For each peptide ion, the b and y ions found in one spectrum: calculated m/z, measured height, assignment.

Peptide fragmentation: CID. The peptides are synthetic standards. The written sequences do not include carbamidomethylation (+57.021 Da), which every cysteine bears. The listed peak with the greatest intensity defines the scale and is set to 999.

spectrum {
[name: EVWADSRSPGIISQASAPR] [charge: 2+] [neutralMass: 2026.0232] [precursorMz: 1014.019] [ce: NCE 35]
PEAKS
713.892 / 999 y14++
1096.611 / 150 y11
949.498 / 130 y18++
1183.643 / 120 y12
999.558 / 60 y10
716.369 / 50 y7
829.453 / 50 y8
844.395 / 40 b7
931.427 / 30 b8
670.376 / 20 y13++
771.405 / 20 y15++
1311.669 / 20 b12
1755.866 / 20 b17
501.278 / 10 y5
1198.585 / 10 b11
1597.797 / 10 b15
}

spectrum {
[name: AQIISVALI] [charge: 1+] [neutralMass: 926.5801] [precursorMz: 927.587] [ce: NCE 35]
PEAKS
796.493 / 999 b8
683.409 / 326 b7
612.372 / 174 b6
426.271 / 43 b4
502.324 / 33 y5
513.303 / 33 b5
615.408 / 33 y6
313.187 / 11 b3
}

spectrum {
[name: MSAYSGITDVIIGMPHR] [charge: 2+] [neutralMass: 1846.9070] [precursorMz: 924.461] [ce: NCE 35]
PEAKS
597.293 / 999 y5
1138.604 / 889 y10
710.377 / 689 y6
409.231 / 519 y3
823.461 / 430 y7
1308.709 / 400 y12
1251.688 / 250 y11
1037.556 / 240 y9
1395.741 / 230 y13
540.271 / 210 y4
1439.691 / 180 b14
779.906 / 120 y14++
1025.461 / 120 b10
815.424 / 110 y15++
698.374 / 70 y13++
811.365 / 40 b8
858.941 / 40 y16++
1673.803 / 40 b16
453.180 / 20 b4
1558.805 / 20 y14
290.117 / 10 b3
}

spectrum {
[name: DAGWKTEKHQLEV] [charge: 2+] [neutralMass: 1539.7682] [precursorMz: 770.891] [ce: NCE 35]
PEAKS
712.352 / 999 b12++
713.378 / 597 y12++
647.831 / 356 b11++
753.425 / 333 y6
625.330 / 138 y5
591.289 / 126 b10++
916.452 / 92 b8
983.516 / 92 y8
649.349 / 80 y10++
677.859 / 80 y11++
788.357 / 80 b7
1111.611 / 69 y9
430.172 / 57 b4
556.309 / 46 y9++
659.315 / 46 b6
488.271 / 34 y4
882.468 / 34 y7
1181.570 / 34 b10
360.213 / 23 y3
1053.511 / 23 b9
244.093 / 11 b3
441.738 / 11 y7++
458.730 / 11 b8++
527.259 / 11 b9++
558.267 / 11 b5
}

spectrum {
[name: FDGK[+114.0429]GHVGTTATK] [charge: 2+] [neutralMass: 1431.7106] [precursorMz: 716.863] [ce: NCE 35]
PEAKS
585.815 / 999 y11++
871.463 / 300 y9
578.314 / 280 y6
677.383 / 210 y7
855.411 / 180 b7
619.283 / 160 b5
643.328 / 140 y12++
557.767 / 100 b10++
562.262 / 100 b4
814.442 / 100 y8
756.342 / 90 b6
593.286 / 70 b11++
1185.565 / 70 b11
319.198 / 50 y3
420.245 / 50 y4
1013.480 / 50 b9
248.160 / 40 y2
1286.612 / 40 b12
521.293 / 30 y5
912.432 / 30 b8
1114.528 / 30 b10
1170.623 / 20 y11
}

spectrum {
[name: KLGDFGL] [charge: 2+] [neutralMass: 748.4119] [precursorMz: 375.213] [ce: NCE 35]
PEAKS
618.325 / 999 b6
561.303 / 360 b5
508.240 / 330 y5
336.192 / 320 y3
242.186 / 240 b2
189.123 / 220 y2
132.102 / 210 y1
414.235 / 190 b4
309.666 / 70 b6++
299.208 / 60 b3
451.219 / 60 y4
}

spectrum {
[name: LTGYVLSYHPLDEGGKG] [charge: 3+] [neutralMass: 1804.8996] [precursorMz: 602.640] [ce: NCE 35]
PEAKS
796.391 / 999 y15++
686.349 / 210 y13++
580.273 / 180 y11++
636.815 / 180 y12++
846.915 / 160 y16++
536.757 / 50 y10++
215.139 / 40 b2
534.292 / 40 b5
767.880 / 40 y14++
772.384 / 40 y8
447.220 / 30 y5
455.225 / 30 y9++
566.295 / 30 b10++
435.224 / 20 b4
517.769 / 20 b9++
562.247 / 20 y6
647.376 / 20 b6
773.383 / 20 b14++
386.695 / 10 y8++
744.872 / 10 b13++
}

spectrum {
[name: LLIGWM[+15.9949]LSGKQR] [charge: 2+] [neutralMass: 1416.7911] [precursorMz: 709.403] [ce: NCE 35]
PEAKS
596.319 / 999 y10++
539.777 / 416 y9++
1078.546 / 375 y9
575.326 / 291 y5
688.410 / 291 y6
835.445 / 250 y7
488.294 / 166 y4
652.861 / 166 y11++
1021.525 / 166 y8
1191.630 / 125 y10
227.175 / 83 b2
303.178 / 83 y2
511.266 / 83 y8++
730.396 / 83 b6
1243.687 / 83 b11
1115.628 / 42 b10
}

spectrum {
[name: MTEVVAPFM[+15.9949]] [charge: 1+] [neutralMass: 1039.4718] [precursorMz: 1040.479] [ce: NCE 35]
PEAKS
410.174 / 999 y3
481.212 / 460 y4
631.312 / 190 b6
875.433 / 190 b8
580.280 / 90 y5
313.122 / 40 y2
679.348 / 40 y6
808.391 / 30 y7
560.275 / 20 b5
728.365 / 20 b7
909.439 / 20 y8
}

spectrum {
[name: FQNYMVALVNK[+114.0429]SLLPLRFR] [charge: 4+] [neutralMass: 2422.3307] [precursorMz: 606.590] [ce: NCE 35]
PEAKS
679.407 / 999 y10++
716.742 / 889 y17+++
728.941 / 729 y11++
821.002 / 270 y13++
785.483 / 230 y12++
547.670 / 220 y13+++
486.296 / 180 y11+++
870.536 / 180 y14++
523.991 / 170 y12+++
711.864 / 150 b11++
276.134 / 140 b2
624.373 / 140 y15+++
501.316 / 130 y8++
622.385 / 130 y9++
580.693 / 110 y14+++
854.387 / 80 b7
453.274 / 70 y10+++
684.281 / 70 b5
759.428 / 70 y18+++
553.241 / 50 b4
783.349 / 50 b6
344.716 / 40 y5++
967.471 / 40 b8
390.177 / 30 b3
401.258 / 30 y6++
415.259 / 20 y9+++
457.800 / 20 y7++
688.425 / 20 y5
701.391 / 20 b17+++
1017.588 / 20 y16++
591.373 / 10 y4
755.380 / 10 b12++
801.509 / 10 y6
}

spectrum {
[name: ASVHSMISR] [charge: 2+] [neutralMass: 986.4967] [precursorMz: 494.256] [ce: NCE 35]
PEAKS
365.687 / 999 y6++
593.308 / 939 y5
730.366 / 450 y6
415.221 / 290 y7++
395.204 / 270 b4
458.737 / 210 y8++
506.276 / 200 y4
482.236 / 110 b5
375.235 / 90 y3
262.151 / 70 y2
407.200 / 50 b8++
726.360 / 50 b7
613.276 / 40 b6
813.392 / 40 b8
829.435 / 40 y7
175.119 / 30 y1
159.076 / 10 b2
}

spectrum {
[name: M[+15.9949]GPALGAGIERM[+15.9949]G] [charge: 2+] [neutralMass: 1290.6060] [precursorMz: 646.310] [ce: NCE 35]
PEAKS
806.383 / 999 y8
614.297 / 529 b7
544.282 / 340 y11++
486.238 / 290 b5
608.794 / 260 b12++
678.324 / 240 y6
919.467 / 180 y9
508.218 / 160 y4
621.302 / 130 y5
749.361 / 130 y7
535.277 / 80 b11++
784.402 / 70 b9
373.154 / 60 b4
543.260 / 60 b6
379.176 / 50 y3
572.793 / 40 y12++
913.445 / 40 b10
1069.546 / 40 b11
1087.556 / 40 y11
495.755 / 30 y10++
990.504 / 30 y10
302.117 / 20 b3
460.237 / 20 y9++
671.318 / 20 b8
1144.578 / 20 y12
223.075 / 10 y2
339.666 / 10 y6++
}

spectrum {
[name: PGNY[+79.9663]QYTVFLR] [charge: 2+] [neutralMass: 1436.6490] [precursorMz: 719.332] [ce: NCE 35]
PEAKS
435.271 / 999 y3
635.388 / 539 y5
798.451 / 500 y6
534.340 / 340 y4
926.509 / 310 y7
512.154 / 210 b4
1003.392 / 200 b8
640.213 / 170 b5
670.805 / 160 y10++
803.276 / 150 b6
1169.539 / 130 y8
1340.604 / 130 y10
288.203 / 120 y2
1283.582 / 80 y9
1150.460 / 70 b9
269.124 / 60 b3
1263.545 / 60 b10
642.295 / 40 y9++
904.324 / 40 b7
399.729 / 30 y6++
}

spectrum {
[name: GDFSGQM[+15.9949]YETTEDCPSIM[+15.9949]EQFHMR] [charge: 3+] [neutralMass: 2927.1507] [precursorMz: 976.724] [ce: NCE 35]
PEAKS
1168.968 / 999 y18++
1261.508 / 892 y20++
1095.450 / 809 y17++
949.398 / 714 y15++
898.874 / 583 y14++
848.350 / 488 y13++
902.335 / 357 b8
726.315 / 333 y11++
1013.919 / 321 y16++
1305.024 / 309 y21++
1233.473 / 250 b11
783.829 / 226 y12++
646.300 / 178 y10++
1031.377 / 167 b9
497.715 / 155 y7++
592.236 / 155 b6
994.423 / 155 y7
739.272 / 131 b7
1637.573 / 119 b14
464.178 / 107 b5
1132.425 / 107 b10
597.773 / 95 y9++
1477.542 / 95 b13
847.388 / 83 y6
1362.515 / 83 b12
1451.623 / 83 y11
407.156 / 71 b4
554.257 / 59 y8++
718.345 / 59 y5
1291.592 / 59 y10
1232.997 / 48 y19++
1312.006 / 48 b22++
590.287 / 36 y4
1194.539 / 36 y9
1377.527 / 36 b23++
1436.072 / 36 y23++
424.198 / 12 y6++
1107.507 / 12 y8
1734.626 / 12 b15
}